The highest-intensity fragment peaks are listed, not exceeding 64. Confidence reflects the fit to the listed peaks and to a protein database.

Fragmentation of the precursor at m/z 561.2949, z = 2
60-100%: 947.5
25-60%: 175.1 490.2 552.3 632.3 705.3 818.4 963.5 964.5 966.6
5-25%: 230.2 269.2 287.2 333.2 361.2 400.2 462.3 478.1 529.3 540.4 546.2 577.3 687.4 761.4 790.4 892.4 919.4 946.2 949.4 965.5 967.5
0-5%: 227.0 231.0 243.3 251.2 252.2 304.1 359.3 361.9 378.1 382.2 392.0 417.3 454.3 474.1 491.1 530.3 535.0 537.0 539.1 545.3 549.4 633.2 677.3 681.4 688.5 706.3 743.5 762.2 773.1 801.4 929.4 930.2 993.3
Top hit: (+229.16)-MESQLER (0.99)
Molecular formula: C43[13C]4H81N12[15N]O16S
Calculated mass: 1120.5749 Da
Error: +0.3 ppm
Matched intensity: 64%
Backbone bonds with an ion: 6 of 6
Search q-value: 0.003
Protein match: Structural maintenance of chromosomes protein 4 (Smc4, Q8CG47)
Residues: 777-783
Taxon: Mus musculus
Measured neutral mass: 1120.575 Da
Residues whose order the peaks leave open: none
Fragment annotation:
ion	m/z
y1	175.1
y2-NH3	287.2
y2	304.1
a1	333.2
b1	361.2
y3-NH3	400.2
y3	417.3
a2	462.3
b2	490.2
b2 M+1	491.1
y4	545.3
a3	549.4
parent-H2O++	552.3
b3	577.3
y5	632.3
y5 M+1	633.2
b4-H2O	687.4
b4-H2O M+1	688.5
b4	705.3
b4 M+1	706.3
y6	761.4
y6 M+1	762.2
a5	790.4
b5-NH3	801.4
b5	818.4
a6	919.4
b6-H2O	929.4
b6-H2O M+1	930.2
b6	947.5

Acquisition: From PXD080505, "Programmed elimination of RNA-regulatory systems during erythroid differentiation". The study covers Homo sapiens and Mus musculus. The study asks how the CTLH (GID) ubiquitin ligase complex, directed by YPEL5, eliminates RNA-regulatory proteins during late erythropoiesis. These runs are the 12 basic reversed-phase fractions of one TMT-multiplexed proteomics experiment on sorted blood reticulocytes, apparently comparing mice deficient in UBE2H or MAEA (CTLH pathway components) with controls. Conditions of this sample: material: sorted blood reticulocytes; method: TMT multiplexed, SPS-MS3 with FAIMS; fraction: BPRP fraction 07. Digestion protease: trypsin. MS2 fragmentation method: CID. Fragment m/z values are accurate only to about 0.5.